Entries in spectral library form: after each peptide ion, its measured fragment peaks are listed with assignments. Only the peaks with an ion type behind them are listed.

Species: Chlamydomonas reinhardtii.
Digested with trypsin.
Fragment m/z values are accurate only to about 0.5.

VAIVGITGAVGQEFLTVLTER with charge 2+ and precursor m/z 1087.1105
(405.2 | 11) [y3]
(518.3 | 30) [y4]
(617.3 | 13) [y5]
(718.4 | 31) [y6]
(719.5 | 9) [y6 M+1]
(782.5 | 25) [b9]
(783.6 | 10) [b9 M+1]
(831.6 | 12) [y7]
(881.6 | 32) [b10]
(882.5 | 14) [b10 M+1]
(978.6 | 15) [y8]
(1066.6 | 12) [b12]
(1067.7 | 10) [b12 M+1]
(1107.7 | 12) [y9]
(1235.8 | 16) [y10]
(1236.8 | 9) [y10 M+1]
(1292.7 | 100) [y11]
(1293.7 | 78) [y11 M+1]
(1391.8 | 27) [y12]
(1392.8 | 24) [y12 M+1]
(1455.9 | 14) [b15]
(1456.9 | 15) [b15 M+1]
(1462.8 | 12) [y13]
(1463.9 | 12) [y13 M+1]
(1519.9 | 31) [y14]
(1520.9 | 25) [y14 M+1]
(1620.9 | 15) [y15]
(1638.0 | 16) [b17-H2O]
(1639.0 | 18) [b17-NH3]
(1769.1 | 11) [b18]
How sure: almost certain

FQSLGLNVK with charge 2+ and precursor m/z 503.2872
(246.2 | 5) [y2]
(259.0 | 13) [b2-NH3]
(276.1 | 45) [b2]
(363.1 | 6) [b3]
(458.3 | 7) [b4-H2O]
(476.3 | 4) [b4]
(494.2 | 50) [precursor-H2O 2+]
(530.3 | 16) [y5]
(531.3 | 6) [y5 M+1]
(712.4 | 5) [y7-H2O]
(730.5 | 100) [y7]
(731.5 | 37) [y7 M+1]
How sure: almost certain

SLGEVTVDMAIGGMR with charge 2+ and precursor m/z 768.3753
(363.3 | 14) [y3]
(369.2 | 8) [b4-H2O]
(387.2 | 11) [b4]
(420.3 | 54) [y4]
(421.2 | 8) [y4 M+1]
(468.3 | 11) [b5-H2O]
(486.3 | 17) [b5]
(533.4 | 33) [y5]
(534.4 | 9) [y5 M+1]
(559.4 | 5) [a6]
(569.3 | 13) [b6-H2O]
(587.4 | 8) [b6]
(604.4 | 34) [y6]
(605.4 | 4) [y6 M+1]
(659.6 | 8) [y13-H2O 2+]
(668.4 | 32) [y13 2+ or b7-H2O]
(686.4 | 10) [b7]
(735.5 | 25) [y7]
(736.4 | 6) [y7 M+1]
(759.5 | 12) [precursor-H2O 2+]
(783.6 | 4) [b8-H2O]
(801.4 | 8) [b8]
(850.5 | 85) [y8]
(851.5 | 26) [y8 M+1]
(914.5 | 7) [b9-H2O]
(949.6 | 39) [y9]
(950.5 | 15) [y9 M+1]
(985.6 | 15) [b10-H2O]
(986.6 | 5) [b10-H2O M+1]
(1003.6 | 11) [b10]
(1004.6 | 4) [b10 M+1]
(1050.6 | 100) [y10]
(1051.6 | 35) [y10 M+1]
(1098.6 | 15) [b11-H2O]
(1099.6 | 7) [b11-H2O M+1]
(1116.6 | 13) [b11]
(1117.6 | 7) [b11 M+1]
(1149.7 | 34) [y11]
(1150.7 | 14) [y11 M+1]
(1155.7 | 5) [b12-H2O]
(1173.6 | 6) [b12]
(1335.7 | 9) [y13]
(1336.7 | 4) [y13 M+1]
How sure: almost certain

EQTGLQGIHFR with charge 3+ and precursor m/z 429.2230
(240.1 | 21) [b2-H2O]
(315.3 | 32) [y5 2+]
(341.2 | 26) [b3-H2O]
(343.8 | 9) [y9 3+]
(379.2 | 51) [y6 2+]
(398.2 | 14) [b4-H2O]
(435.9 | 8) [y7 2+]
(464.4 | 100) [y8 2+]
(511.3 | 20) [b5-H2O]
(512.2 | 6) [b5-H2O M+1]
(514.8 | 65) [y9 2+]
How sure: almost certain

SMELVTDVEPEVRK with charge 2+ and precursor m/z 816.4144
(348.1 | 13) [b3]
(402.3 | 10) [y3]
(461.3 | 19) [b4]
(560.3 | 14) [b5]
(628.4 | 70) [y5]
(629.4 | 14) [y5 M+1]
(643.1 | 24) [y11 2+]
(707.7 | 23) [y12 2+]
(757.5 | 29) [y6]
(758.5 | 18) [y6 M+1]
(776.4 | 15) [b7]
(856.5 | 41) [y7]
(971.6 | 33) [y8]
(972.5 | 16) [y8 M+1]
(1004.5 | 10) [b9]
(1072.7 | 100) [y9]
(1073.7 | 37) [y9 M+1]
(1171.7 | 28) [y10]
(1172.7 | 14) [y10 M+1]
How sure: almost certain